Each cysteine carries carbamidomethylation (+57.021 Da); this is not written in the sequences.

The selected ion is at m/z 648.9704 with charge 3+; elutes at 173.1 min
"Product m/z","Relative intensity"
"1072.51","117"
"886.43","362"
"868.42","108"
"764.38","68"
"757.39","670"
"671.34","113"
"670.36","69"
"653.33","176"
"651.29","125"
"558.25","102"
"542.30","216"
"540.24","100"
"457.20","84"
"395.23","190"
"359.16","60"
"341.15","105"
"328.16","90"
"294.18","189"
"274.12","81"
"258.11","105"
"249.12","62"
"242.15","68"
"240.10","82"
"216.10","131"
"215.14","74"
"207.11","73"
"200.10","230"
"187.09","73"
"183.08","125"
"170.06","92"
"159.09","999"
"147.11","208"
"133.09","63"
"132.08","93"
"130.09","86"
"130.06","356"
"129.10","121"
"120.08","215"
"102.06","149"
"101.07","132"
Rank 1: AQQETLSDWESQFTFK
Confidence: very strong
Runners-up: none
Mods: none; Chemical formula: C87H125N21O30; Calculated mass: 1943.8901 Da; Mass error: -0.4 ppm; Source protein: Membrane-associated progesterone receptor component 1 (PGRMC1, O00264); Residues: 148-163
Marked peaks: 147.11: y1+; 294.18: y2+; 395.23: y3+; 542.30: y4+; 670.36: y5+; 757.39: y6+; 886.43: y7+; 1072.51: y8+; 200.10: b2+; 328.16: b3+; 457.20: b4+; 558.25: b5+; 129.10: y1-H2O+; 130.09: y1-NH3+; 868.42: y7-H2O+; 183.08: b2-NH3+; 540.24: b5-H2O+; 653.33: b6-H2O+; 215.14: TL internal; 216.10: SQ internal; 240.10: QE-H2O internal; 249.12: FT internal; 258.11: QE internal; 341.15: QET-H2O internal; 359.16: QET internal; 101.07: Imm-Q; 102.06: Imm-E; 120.08: Imm-F; 159.09: Imm-W

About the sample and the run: Species of origin: Homo sapiens. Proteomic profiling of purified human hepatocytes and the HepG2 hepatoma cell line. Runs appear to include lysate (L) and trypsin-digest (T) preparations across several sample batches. Fragmentation was done with HCD.